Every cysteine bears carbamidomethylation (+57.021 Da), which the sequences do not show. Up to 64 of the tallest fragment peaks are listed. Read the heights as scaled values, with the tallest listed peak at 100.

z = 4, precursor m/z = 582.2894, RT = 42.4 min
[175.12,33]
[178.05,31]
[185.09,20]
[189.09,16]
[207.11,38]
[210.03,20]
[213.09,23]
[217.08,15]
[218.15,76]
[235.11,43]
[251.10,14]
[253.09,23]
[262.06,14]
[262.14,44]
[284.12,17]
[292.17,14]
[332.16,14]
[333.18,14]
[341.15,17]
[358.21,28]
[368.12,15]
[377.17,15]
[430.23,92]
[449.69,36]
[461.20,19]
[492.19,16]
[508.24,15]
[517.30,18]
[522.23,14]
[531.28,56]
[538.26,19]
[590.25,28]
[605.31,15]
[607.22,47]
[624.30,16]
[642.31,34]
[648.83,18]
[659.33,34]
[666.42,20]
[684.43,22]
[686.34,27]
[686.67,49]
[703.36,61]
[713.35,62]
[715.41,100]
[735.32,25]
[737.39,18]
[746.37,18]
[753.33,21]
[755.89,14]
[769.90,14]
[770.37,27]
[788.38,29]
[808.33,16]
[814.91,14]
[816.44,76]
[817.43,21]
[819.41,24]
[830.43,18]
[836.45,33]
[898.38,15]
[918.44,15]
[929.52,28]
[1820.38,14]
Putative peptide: SEKYTKVPSFEELEQTPDAK
Posterior probability: 0.99
PTMs: none | Formula: C103H160N24O37 | Theoretical neutral mass: 2325.1376 Da | Mass error: -3.9 ppm | Bonds covered: 11 of 19 | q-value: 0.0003 | Precursor neutral mass: 2325.128 Da | Order not fixed by the main ion series: S1-E2, K3-Y4, T5-V7, P8-E11, A19-K20
Explained peaks: 218.15 -> y2, 333.18 -> y3, 430.23 -> y4, 531.28 -> y5, 659.33 -> y6, 788.38 -> y7, 217.08 -> b2, 508.24 -> b4, 836.45 -> b7, 648.83 -> b11++, 713.35 -> b12++, 769.90 -> b13++, 642.31 -> y6-NH3, 770.37 -> y7-H2O, 189.09 -> a2, 284.12 -> int PDA, 332.16 -> int PSF, 461.20 -> int PSFE, 590.25 -> int PSFEE

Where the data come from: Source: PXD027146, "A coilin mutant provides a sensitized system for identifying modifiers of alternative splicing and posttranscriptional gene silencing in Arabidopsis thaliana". The biological material was derived from Arabidopsis thaliana. Sample details: strain: Col-0; material: seedlings; time: 2 weeks old. Proteins were digested with trypsin. Spectra from Q Exactive, fragmentation method HCD.